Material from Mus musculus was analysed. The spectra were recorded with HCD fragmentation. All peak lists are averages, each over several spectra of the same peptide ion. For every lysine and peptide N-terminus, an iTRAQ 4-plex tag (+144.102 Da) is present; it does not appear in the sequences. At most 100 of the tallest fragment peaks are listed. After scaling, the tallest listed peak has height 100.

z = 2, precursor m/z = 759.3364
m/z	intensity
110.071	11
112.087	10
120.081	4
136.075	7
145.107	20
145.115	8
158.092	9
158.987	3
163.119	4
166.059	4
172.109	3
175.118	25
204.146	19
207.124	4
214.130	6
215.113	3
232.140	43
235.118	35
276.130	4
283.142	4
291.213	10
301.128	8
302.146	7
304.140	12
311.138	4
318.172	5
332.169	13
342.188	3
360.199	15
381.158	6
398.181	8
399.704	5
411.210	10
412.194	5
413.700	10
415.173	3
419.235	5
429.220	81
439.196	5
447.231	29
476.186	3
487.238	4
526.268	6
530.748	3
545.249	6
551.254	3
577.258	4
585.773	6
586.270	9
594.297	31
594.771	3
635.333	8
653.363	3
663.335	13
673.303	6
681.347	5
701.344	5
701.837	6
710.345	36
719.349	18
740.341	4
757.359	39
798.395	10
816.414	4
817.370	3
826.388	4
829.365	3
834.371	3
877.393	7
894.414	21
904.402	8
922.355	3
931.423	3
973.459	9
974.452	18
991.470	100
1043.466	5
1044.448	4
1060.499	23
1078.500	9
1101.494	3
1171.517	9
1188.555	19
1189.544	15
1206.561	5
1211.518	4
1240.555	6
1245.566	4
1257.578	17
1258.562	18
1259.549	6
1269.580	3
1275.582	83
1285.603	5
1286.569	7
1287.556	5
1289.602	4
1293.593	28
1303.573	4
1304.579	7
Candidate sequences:
- SQS(ph)PHYFQSGR | 0.75
- S(ph)QSPHYFQSGR | 0.20
From protein: G patch domain-containing protein 8 (Gpatch8, A2A6A1); Position in protein: 1037-1047; Taxon: Mus musculus
Interpreted peaks (first sequence): 991.470 y_8, 429.220 b_3-H3PO4, 232.140 b_1, 757.359 y_6, 710.345 precursor-H3PO4 2+, 235.118 internal PH, 594.297 y_5, 447.231 y_4, 175.118 y_1, 1060.499 y_9-H3PO4, 894.414 y_7, 145.107 tag ion, 1188.555 b_9-H3PO4, 204.146 a_1, 974.452 y_8-NH3, 360.199 b_2, 1189.544 b_9-H3PO4 isotope, 332.169 b_5-H3PO4 2+, 663.335 b_5-H3PO4, 110.071 H immonium, 112.087 R-NH3 immonium, 413.700 b_6-H3PO4 2+, 158.092 y_1-NH3, 973.459 b_7-H3PO4, 301.128 internal HY, 398.181 internal PHY, 136.075 Y immonium, 877.393 y_7-NH3, 302.146 y_3-NH3, 673.303 internal PHYFQ, 381.158 b_5 2+, 545.249 internal PHYF, 526.268 b_4-H3PO4, 214.130 y_2-H2O, 439.196 y_7-NH3 2+, 1245.566 b_10-H3PO4, 487.238 b_7-H3PO4 2+, 207.124 internal PH-CO, 283.142 internal YF-CO, 311.138 internal YF, 826.388 b_6-H3PO4, 276.130 internal FQ, 120.081 F immonium, 215.113 y_2-NH3, 342.188 b_2-H2O, 530.748 y_9-H3PO4 2+